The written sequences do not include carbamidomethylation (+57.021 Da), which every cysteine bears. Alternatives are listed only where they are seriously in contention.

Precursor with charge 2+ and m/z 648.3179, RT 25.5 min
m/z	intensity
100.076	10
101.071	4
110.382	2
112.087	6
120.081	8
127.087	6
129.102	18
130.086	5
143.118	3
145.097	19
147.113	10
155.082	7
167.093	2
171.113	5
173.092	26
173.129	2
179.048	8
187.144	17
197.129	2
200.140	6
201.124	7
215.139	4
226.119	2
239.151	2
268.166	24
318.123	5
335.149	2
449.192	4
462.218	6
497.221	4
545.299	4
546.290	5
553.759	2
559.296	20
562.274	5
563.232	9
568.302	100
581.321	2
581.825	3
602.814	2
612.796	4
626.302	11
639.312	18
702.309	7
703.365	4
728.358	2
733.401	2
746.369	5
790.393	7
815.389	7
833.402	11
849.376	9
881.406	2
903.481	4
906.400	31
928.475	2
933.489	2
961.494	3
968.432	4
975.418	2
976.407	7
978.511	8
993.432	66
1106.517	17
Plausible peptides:
1) ATLSGFRNNRC (0.99)
Chemical formula: C52H86N20O17S
Monoisotopic mass: 1294.6201 Da
Precursor error: +0.9 ppm
Backbone bonds with an ion: 7 of 10
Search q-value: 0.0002
Observed mass: 1294.621 Da
Residues whose order the peaks leave open: L3-S4, G5-R7
Fragment matches:
993.432: y8-NH3
906.400: y7-NH3
173.092: b2
268.166: b3-H2O
559.296: b10(2+)
145.097: a2
639.312: precursor-H2O(2+)
1106.517: y9-NH3
187.144: internal-TL-CO
849.376: y6-NH3
563.232: y4
120.081: imm F
179.048: y1
201.124: internal-LS
155.082: b2-H2O
702.309: y5-NH3
112.087: imm R-NH3
462.218: y7(2+)
562.274: y9(2+)
318.123: y2-NH3
215.139: internal-TL
497.221: y8-NH3(2+)
449.192: y3
612.796: y10(2+)
961.494: b9
173.129: internal-LS-CO
553.759: y9-NH3(2+)
933.489: a9
335.149: y2
197.129: internal-TL-H2O
733.401: b7

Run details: Sampled organism(s): Mus musculus. Experimental condition: fraction: SAX fraction pH 11. Proteolysis was carried out with trypsin. Fragmentation method: HCD.